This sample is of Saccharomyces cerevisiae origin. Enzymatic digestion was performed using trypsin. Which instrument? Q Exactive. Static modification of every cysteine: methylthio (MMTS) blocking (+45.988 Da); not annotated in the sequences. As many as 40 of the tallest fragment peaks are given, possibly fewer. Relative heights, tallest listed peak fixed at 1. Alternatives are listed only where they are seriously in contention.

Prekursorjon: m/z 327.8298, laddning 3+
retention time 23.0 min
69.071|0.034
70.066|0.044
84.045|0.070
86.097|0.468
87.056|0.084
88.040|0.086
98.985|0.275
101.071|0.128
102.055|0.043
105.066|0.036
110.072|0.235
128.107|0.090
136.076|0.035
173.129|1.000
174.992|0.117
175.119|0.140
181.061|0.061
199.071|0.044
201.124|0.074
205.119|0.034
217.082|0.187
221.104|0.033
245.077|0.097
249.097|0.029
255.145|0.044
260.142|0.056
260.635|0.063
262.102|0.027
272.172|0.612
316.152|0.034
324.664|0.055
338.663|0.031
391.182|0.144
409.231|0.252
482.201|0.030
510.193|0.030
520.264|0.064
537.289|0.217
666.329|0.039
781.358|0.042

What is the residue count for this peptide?
Its length is 8 residues.

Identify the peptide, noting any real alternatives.
SIDEQHPR (99%)

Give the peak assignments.
173.129: a2+ | 272.172: y2+ | 86.097: L/I immonium | 409.231: y3+ | 110.072: H immonium | 537.289: y4+ | 217.082: int. DE-CO | 391.182: y6++ | 175.119: y1+ | 101.071: Q immonium | 245.077: int. DE | 88.040: D immonium | 201.124: b2+ | 84.045: E-H2O immonium | 520.264: y4-NH3+ | 260.635: y4-NH3++ | 324.664: y5-H2O++ | 255.145: y2-NH3+ | 70.066: P immonium | 102.055: E immonium | 781.358: y6+ | 666.329: y5+ | 205.119: y3++ | 316.152: b3+ | 510.193: int. DEQH

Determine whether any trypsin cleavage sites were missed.
It has none.

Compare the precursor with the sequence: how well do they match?
The calculated value is m/z 327.8298, and the resulting error is 0.0 ppm.